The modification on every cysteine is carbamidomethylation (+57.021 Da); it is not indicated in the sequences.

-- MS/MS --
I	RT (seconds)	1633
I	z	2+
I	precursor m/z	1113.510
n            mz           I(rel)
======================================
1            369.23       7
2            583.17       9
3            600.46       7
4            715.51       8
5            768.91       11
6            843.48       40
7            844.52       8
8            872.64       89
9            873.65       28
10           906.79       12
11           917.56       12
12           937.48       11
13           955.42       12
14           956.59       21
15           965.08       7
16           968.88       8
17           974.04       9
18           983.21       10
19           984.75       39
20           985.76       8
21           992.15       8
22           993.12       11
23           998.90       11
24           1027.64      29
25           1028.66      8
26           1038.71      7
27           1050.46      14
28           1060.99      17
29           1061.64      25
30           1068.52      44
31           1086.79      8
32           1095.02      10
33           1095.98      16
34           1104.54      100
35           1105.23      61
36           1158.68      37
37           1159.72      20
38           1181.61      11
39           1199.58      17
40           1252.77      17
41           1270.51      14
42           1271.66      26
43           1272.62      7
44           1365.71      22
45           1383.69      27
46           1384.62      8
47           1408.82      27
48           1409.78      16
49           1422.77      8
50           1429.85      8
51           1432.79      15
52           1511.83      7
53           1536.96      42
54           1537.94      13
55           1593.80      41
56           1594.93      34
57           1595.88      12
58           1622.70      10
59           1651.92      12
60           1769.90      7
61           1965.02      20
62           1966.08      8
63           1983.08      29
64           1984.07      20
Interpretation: EEGVCDGAHIMAIGAEENVPK
Match confidence: 99%
Modifications: only the fixed ones
Elemental formula: C92H148N26O34S2
Matched intensity: 62%
Cleavages seen: 13 of 20
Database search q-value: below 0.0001
What each peak is: 715.51 [y6], 843.48 [y8], 956.59 [y9], 1027.64 [y10], 1158.68 [y11], 1271.66 [y12], 1408.82 [y13], 1536.96 [y15], 768.91 [y15++], 1651.92 [y16], 906.79 [y17++], 984.75 [y19++], 955.42 [b9], 1068.52 [b10], 1199.58 [b11], 600.46 [b11++], 1270.51 [b12], 1383.69 [b13], 1511.83 [b15], 1769.90 [b17], 1983.08 [b19], 992.15 [b19++], 937.48 [b9-H2O], 1050.46 [b10-H2O], 1181.61 [b11-H2O], 1365.71 [b13-H2O], 1422.77 [b14-H2O], 1622.70 [b16-H2O], 1965.02 [b19-H2O], 1104.54 [precursor-H2O++], 844.52 [y8 iso1], 1028.66 [y10 iso1], 1159.72 [y11 iso1], 1272.62 [y12 iso1], 1384.62 [b13 iso1], 1409.78 [y13 iso1], 1537.94 [y15 iso1], 1966.08 [b19-H2O iso1], 1984.07 [b19 iso1]

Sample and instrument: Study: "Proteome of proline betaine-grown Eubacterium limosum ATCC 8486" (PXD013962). The sample was taken from Eubacterium limosum. The sample: strain: ATCC 8486; material: cells; medium: defined medium with 50 mM proline betaine; treatment: growth substrate proline betaine. Protein cleavage by trypsin. The instrument was Orbitrap Fusion. Low-resolution MS/MS; allow 0.5 m/z on fragment masses.